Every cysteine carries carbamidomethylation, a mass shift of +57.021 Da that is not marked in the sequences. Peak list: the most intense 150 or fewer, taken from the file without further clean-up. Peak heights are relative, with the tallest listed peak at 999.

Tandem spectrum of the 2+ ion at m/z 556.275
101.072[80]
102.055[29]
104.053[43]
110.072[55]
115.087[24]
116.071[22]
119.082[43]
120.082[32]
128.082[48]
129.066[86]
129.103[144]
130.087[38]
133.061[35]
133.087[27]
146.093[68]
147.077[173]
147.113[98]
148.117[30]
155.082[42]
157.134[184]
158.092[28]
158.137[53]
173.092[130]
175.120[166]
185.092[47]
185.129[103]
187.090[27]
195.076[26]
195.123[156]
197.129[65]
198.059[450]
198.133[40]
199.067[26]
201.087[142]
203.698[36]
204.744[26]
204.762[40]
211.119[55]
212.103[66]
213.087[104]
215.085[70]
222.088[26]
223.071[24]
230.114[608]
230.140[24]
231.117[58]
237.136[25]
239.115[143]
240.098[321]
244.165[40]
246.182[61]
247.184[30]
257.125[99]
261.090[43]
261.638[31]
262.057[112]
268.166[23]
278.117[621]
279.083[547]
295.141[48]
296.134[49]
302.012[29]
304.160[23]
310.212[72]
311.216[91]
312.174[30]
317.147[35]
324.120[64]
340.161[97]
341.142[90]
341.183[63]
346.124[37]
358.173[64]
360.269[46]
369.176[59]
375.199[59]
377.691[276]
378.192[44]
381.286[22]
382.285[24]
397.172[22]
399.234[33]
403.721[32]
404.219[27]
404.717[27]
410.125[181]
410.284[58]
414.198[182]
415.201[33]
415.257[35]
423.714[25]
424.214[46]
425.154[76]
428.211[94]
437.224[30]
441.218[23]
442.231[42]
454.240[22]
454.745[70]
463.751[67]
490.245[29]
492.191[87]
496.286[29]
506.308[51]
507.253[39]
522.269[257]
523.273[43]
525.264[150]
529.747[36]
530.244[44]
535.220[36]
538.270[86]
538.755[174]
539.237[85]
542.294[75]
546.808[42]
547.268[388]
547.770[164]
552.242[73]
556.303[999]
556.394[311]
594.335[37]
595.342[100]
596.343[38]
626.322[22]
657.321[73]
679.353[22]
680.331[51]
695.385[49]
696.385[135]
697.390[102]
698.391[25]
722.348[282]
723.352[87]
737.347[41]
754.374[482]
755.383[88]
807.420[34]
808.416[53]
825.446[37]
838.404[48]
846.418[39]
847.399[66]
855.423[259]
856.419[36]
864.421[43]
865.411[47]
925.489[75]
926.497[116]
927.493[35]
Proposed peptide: QQTPDKPSPN [firm, 99%]
Modifications: none | Chemical formula: C46H74N14O18 | Calculated mass: 1110.5306 Da | Intensity explained: 32% | Cleavages seen: 8 of 9 | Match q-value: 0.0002 | From protein: Cadherin-13 (CDH13, P55290) | Organism: Homo sapiens | Measured neutral mass: 1110.535 Da | Order taken from the database: none
Peak labels: {"133.061": "y1 +N", "230.114": "y2 +P", "317.147": "y3 +S", "414.198": "y4 +P", "542.294": "y5 +K", "657.321": "y6 +D", "754.374": "y7 +P", "377.691": "y7²⁺", "855.423": "y8 +T", "428.211": "y8²⁺", "257.125": "b2 +QQ", "358.173": "b3 +T", "490.245": "b9²⁺", "212.103": "y2-H2O", "213.087": "y2-NH3", "397.172": "y4-NH3", "525.264": "y5-NH3", "737.347": "y7-NH3", "369.176": "y7-NH3²⁺", "838.404": "y8-NH3", "239.115": "b2-H2O", "240.098": "b2-NH3", "340.161": "b3-H2O", "552.242": "b5-H2O", "680.331": "b6-H2O", "864.421": "b8-H2O", "865.411": "b8-NH3", "101.072": "a1", "547.268": "parent-H2O²⁺", "341.183": "PDK internal", "442.231": "TPDK internal", "231.117": "y2 iso1", "378.192": "y7²⁺ iso1", "415.201": "y4 iso1", "547.770": "parent-H2O²⁺ iso1", "755.383": "y7 iso1", "856.419": "y8 iso1"}

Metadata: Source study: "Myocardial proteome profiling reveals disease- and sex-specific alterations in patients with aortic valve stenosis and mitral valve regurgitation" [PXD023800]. In terms of species, the sample is from Homo sapiens. Recorded for this sample: run type: pooled QC; method: Q Exactive HF-X, label-free data-dependent acquisition, unfractionated. The digestion used trypsin. The experiment used HCD for fragmentation.